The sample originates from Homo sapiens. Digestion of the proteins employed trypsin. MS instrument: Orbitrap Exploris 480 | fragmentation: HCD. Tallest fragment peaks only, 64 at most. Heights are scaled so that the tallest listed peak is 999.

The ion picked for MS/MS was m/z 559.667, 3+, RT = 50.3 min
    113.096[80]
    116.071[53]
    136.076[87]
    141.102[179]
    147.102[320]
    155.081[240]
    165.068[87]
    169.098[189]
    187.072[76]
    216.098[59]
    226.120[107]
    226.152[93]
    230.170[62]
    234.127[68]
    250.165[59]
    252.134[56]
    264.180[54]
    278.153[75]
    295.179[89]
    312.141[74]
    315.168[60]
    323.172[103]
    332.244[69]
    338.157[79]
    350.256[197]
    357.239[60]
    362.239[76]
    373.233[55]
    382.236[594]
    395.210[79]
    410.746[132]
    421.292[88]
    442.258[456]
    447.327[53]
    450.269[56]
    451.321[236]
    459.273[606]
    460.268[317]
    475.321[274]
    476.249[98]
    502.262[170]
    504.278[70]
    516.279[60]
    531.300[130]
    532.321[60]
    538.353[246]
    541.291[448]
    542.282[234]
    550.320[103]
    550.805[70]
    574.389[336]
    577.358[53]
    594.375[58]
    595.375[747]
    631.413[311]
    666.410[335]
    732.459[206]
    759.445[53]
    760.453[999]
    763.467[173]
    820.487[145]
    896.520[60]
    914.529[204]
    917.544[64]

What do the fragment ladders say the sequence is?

From precursor m/z 559.667 and charge 3+, the neutral mass comes to 1675.979 Da.

Series: y; read from: C-terminus; start: water plus a proton (19.018):
y1 451.321: +432.303 = K(+304.21)
y2 538.353: +87.032 = S
y3 595.375: +57.022 = G
y4 666.410: +71.035 = A
y5 763.467: +97.057 = P
y6 820.487: +57.020 = G
y7 917.544: +97.057 = P
From the last y ion to the intact peptide (MH+): 759.44 = an unresolved gap

b ions in order from the N-terminus, measured from a proton (1.007):
b1 362.239: +361.232 = G with the terminal +304.21
b2 475.321: +113.082 = L/I
b3 574.389: +99.068 = V
b4 631.413: +57.024 = G
b5 760.453: +129.040 = E
b7 914.529: +154.076 = a gap that could be G + P

The peptide assignment is [TMTpro]-GLVGEPGPAGSK[TMTpro], for which the calculated mass is 1675.975 Da. The ladders do not distinguish L from I.

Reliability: very high, 99%
Fragment ions: 451.321 y1, 538.353 y2, 595.375 y3, 666.410 y4, 763.467 y5, 382.236 y5^2, 820.487 y6, 410.746 y6^2, 917.544 y7, 459.273 y7^2, 362.239 b1, 475.321 b2, 574.389 b3, 631.413 b4, 760.453 b5, 914.529 b7, 577.358 y3-18, 373.233 y5-18^2, 450.269 y7-18^2, 896.520 b7-18, 447.327 a2, 732.459 a5, 141.102 int(PA-28), 155.081 int(PG), 169.098 int(PA), 187.072 int(GE), 216.098 int(AGS), 226.120 int(GPA), 252.134 int(PGP), 323.172 int(PGPA)